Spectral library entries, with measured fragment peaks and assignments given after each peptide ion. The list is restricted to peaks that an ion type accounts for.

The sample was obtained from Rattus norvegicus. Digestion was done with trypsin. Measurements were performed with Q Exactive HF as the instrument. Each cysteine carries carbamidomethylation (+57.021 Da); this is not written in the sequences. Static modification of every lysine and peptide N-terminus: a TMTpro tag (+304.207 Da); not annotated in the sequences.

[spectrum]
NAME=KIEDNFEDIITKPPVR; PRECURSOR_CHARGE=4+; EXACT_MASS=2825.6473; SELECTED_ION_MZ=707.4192
Ion m/z       rel. int. [%] annotation
-----------------------------------------
120.081       14            immonium F
175.119       22            y1
305.214       18            cleaved tag
451.266       16            y4-NH3
468.293       78            y4
737.516       12            b1
850.601       8             b2
900.595       12            y5
979.644       13            b3
1001.643      47            y6
1094.671      34            b4
1114.727      36            y7
1208.713      24            b5
1227.811      64            y8
1327.787      10            a6
1342.840      24            y9
1355.781      18            b6
1471.881      15            y10
1484.826      16            b7
1599.851      100           b8
1618.950      10            y11
1712.936      26            b9
1732.992      26            y12
1826.018      8             b10
1848.023      9             y13
1977.062      9             y14
2090.147      11            y15
2341.362      9             b12-H2O
2359.373      11            b12
Confidence in the match: firm